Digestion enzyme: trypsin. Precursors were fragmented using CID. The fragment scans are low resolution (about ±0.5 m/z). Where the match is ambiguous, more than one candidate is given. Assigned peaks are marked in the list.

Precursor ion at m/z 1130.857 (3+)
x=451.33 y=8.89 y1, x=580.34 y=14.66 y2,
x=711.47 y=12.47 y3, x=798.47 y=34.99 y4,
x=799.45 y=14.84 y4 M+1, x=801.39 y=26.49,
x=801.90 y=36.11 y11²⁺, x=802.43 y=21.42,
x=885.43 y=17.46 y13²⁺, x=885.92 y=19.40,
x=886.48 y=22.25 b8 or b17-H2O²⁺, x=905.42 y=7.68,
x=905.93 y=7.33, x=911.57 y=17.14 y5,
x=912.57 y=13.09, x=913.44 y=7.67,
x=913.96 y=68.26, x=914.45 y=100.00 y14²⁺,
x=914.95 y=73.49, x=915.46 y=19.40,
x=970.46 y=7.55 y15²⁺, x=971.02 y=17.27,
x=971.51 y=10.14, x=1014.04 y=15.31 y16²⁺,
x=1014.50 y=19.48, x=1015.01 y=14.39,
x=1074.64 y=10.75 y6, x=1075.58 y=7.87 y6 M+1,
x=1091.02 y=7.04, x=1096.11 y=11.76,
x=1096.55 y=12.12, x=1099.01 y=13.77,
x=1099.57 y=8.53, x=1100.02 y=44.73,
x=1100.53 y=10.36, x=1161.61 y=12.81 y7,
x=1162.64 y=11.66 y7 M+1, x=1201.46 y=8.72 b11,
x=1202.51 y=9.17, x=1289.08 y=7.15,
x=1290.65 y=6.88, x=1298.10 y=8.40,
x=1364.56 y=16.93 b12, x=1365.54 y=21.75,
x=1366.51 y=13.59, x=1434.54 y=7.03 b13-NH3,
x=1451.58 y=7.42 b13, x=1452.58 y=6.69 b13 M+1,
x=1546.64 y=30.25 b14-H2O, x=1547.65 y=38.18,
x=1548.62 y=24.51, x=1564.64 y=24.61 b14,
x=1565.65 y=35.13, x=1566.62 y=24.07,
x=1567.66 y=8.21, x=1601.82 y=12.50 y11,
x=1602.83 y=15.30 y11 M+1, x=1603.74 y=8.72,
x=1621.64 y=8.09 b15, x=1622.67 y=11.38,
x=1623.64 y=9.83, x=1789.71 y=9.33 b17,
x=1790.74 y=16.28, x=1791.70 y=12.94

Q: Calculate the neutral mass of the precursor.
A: The neutral mass is 3389.549 Da, from (m/z − 1.00728) × 3.

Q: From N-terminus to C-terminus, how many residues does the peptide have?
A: 28 amino acid residues.

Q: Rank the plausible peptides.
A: NSMHVDMADEAYSIGPAPSQQSYLSMEK[TMTpro] - 0.99

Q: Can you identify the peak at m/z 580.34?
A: m/z 580.34 is assigned as y2, that is, the last 2 residues (EK), charge 1+.

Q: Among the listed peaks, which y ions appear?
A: y1, y2, y3, y4, y5, y6, y7, y11, y13, y14, y15 and y16.

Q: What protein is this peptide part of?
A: Methylcrotonoyl-CoA carboxylase subunit alpha, mitochondrial (MCCC1, Q96RQ3), residues 85 to 112.

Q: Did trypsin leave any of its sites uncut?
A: There are none.